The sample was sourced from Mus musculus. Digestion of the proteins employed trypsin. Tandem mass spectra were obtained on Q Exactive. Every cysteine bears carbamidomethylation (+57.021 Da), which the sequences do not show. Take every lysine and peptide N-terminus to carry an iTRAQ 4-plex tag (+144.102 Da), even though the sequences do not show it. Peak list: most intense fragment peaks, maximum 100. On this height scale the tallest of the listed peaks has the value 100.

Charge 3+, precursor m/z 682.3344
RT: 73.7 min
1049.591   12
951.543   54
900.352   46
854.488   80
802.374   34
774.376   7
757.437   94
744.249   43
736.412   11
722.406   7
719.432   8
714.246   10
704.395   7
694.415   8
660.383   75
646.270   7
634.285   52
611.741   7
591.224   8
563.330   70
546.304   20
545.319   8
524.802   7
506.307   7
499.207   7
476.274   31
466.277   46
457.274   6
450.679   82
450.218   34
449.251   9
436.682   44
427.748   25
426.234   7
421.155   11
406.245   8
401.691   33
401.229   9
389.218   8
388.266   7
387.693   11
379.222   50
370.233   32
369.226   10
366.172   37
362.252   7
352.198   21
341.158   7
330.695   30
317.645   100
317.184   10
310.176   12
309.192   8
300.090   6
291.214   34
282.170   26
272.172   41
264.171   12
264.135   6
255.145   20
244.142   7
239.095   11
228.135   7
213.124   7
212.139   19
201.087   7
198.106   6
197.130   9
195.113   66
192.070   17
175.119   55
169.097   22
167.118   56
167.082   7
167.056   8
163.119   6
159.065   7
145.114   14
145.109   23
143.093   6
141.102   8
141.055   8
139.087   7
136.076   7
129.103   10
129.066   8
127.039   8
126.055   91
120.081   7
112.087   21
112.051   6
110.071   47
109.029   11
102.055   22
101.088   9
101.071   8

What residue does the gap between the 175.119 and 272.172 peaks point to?
The difference is 97.053, which corresponds to proline (P), residue mass 97.053.

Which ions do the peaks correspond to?
175.119 is y1; 272.172 is y2; 369.226 is y3; 466.277 is y4; 563.330 is y5; 282.170 is y5++; 660.383 is y6; 330.695 is y6++; 757.437 is y7; 379.222 is y7++; 854.488 is y8; 427.748 is y8++; 951.543 is y9; 476.274 is y9++; 524.802 is y10++; 900.352 is b6; 450.679 is b6++; 499.207 is b7++; 255.145 is y2-NH3; 352.198 is y3-NH3; 449.251 is y4-NH3; 546.304 is y5-NH3; 370.233 is b2-H3PO4; 634.285 is b4-H3PO4; 714.246 is b4-H2O; 317.645 is b4-H3PO4++; 366.172 is b5-H3PO4++; 802.374 is b6-H3PO4; 401.691 is b6-H3PO4++; 450.218 is b7-H3PO4++; 141.102 is int PA-CO; 167.118 is int PP-CO; 169.097 is int PA; 195.113 is int PP; 389.218 is int PPPP; 112.087 is immonium R-NH3; 145.109 is intact tag

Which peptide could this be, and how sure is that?
RS[Phospho]PS[Phospho]PAPPPPPPPPPPR
P(correct): 99%

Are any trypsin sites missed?
1 left uncut: after R1.